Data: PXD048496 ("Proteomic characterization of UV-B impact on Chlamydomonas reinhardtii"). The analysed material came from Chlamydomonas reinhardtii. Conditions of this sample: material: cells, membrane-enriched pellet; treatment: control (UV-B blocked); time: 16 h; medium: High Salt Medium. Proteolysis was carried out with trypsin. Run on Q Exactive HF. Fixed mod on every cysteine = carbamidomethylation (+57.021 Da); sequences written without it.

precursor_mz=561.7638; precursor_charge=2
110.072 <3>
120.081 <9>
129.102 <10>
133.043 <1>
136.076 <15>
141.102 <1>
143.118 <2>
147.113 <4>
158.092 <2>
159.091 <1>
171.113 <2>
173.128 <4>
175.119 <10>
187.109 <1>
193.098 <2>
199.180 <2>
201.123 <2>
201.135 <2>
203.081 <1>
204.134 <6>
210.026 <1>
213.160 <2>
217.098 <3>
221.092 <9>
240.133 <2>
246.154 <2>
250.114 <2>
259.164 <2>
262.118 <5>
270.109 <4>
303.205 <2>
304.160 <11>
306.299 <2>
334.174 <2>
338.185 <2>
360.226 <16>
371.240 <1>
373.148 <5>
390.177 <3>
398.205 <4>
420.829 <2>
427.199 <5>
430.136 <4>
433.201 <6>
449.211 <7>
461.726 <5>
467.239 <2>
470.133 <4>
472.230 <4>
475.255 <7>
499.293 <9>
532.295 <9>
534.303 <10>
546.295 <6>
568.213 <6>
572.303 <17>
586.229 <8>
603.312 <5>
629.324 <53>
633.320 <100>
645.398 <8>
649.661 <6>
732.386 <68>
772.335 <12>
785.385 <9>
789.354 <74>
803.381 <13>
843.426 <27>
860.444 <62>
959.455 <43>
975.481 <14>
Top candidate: YGLCGPN[+0.9840]GVGK (99%)
Chemical formula: C48H75N13O16S | Error: -4.0 ppm | Matched intensity: 37% | Bond coverage: 10 of 10 | Protein: Elongation factor 3 (CHLRE_04g222700v5, A8ISZ1) | Location: 473-483 | Stretches of unproven order: none
Labelled peaks: {"147.113": "y1", "204.134": "y2", "303.205": "y3", "360.226": "y4", "475.255": "y5", "572.303": "y6", "629.324": "y7", "789.354": "y8", "959.455": "y10", "221.092": "b2", "334.174": "b3", "129.102": "y1-H2O", "187.109": "y2-NH3", "772.335": "y8-NH3", "203.081": "b2-H2O", "193.098": "a2", "270.109": "internal-GPN[+0.9840]", "430.136": "internal-CGPN[+0.9840]", "133.043": "immonium C(cam)", "136.076": "immonium Y"}